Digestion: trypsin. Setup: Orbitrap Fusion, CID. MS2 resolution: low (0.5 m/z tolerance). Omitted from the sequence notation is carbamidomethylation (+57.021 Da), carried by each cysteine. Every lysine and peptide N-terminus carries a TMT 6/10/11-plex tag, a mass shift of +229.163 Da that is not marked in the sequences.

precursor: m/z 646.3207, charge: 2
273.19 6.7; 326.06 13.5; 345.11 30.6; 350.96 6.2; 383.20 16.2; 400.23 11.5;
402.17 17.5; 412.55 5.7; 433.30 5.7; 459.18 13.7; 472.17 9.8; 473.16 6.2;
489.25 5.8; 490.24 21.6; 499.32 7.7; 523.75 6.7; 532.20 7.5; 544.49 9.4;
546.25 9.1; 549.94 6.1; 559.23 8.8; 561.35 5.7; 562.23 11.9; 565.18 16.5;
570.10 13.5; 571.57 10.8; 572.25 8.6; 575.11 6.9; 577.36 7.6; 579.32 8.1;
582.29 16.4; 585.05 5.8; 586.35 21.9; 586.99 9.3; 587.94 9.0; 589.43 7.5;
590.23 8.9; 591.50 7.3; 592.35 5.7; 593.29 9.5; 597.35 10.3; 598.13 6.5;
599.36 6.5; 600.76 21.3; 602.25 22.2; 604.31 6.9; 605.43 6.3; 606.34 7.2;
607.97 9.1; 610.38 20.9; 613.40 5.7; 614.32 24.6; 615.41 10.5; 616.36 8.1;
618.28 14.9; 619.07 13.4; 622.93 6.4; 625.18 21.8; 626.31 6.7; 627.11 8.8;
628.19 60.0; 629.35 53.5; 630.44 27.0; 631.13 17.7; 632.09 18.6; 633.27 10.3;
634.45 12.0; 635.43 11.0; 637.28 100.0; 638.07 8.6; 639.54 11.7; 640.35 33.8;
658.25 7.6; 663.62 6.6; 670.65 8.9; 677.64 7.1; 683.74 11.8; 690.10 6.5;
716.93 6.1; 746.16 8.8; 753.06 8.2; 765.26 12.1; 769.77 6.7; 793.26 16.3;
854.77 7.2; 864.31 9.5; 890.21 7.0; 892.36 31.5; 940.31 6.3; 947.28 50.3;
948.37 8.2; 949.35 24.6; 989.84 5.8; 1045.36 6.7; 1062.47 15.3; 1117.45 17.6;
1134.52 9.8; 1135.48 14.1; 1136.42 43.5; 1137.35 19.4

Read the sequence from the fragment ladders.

Given a precursor m/z of 646.3207 and a charge of 2+, the neutral mass equals 1290.627 Da.

The y ions, taken from the C-terminus, build up from water plus a proton (19.018):
y(n) 400.23: +381.21 = an open gap
y(n) 499.32: +99.09 = V
y(n) 746.16: +246.84 = a gap that may be C(+57.02) + S (this step gives no order)
y(n) 947.28: +201.12 = a gap that may be N + S (this step gives no order)
Remainder from the last y ion to MH+: 344.35 = D with the terminal +229.16

b series, read from the N-terminus, beginning at a proton (1.007):
b1 345.11: +344.10 = D with the terminal +229.16
b2 402.17: +57.06 = G
b3 459.18: +57.01 = G
b4 546.25: +87.07 = S
b6 793.26: +247.01 = a gap that may be C(+57.02) + S (this step gives no order)
b7 892.36: +99.10 = V
b8 949.35: +56.99 = G
b10 1117.45: +168.10 = a gap that may be A + P (this step gives no order)
Last b -> MH+ - H2O (whole peptide): 156.17 = R

Reading, N- to C-terminus: DGGS<gap 247.01>VG<gap 168.10>R (unresolved stretches are given as masses).

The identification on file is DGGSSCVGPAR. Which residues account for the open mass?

- SC[+57.0215]: calculated 247.063, observed 247.01
- PA: calculated 168.090, observed 168.10
Peptide mass: 1290.619 Da (calculated).

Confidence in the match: 0.90
Peak assignments:
  400.23 y4
  499.32 y5
  746.16 y7
  947.28 y10
  345.11 b1
  402.17 b2
  459.18 b3
  546.25 b4
  793.26 b6
  892.36 b7
  949.35 b8
  1117.45 b10
  637.28 precursor-H2O++
  948.37 y10 13C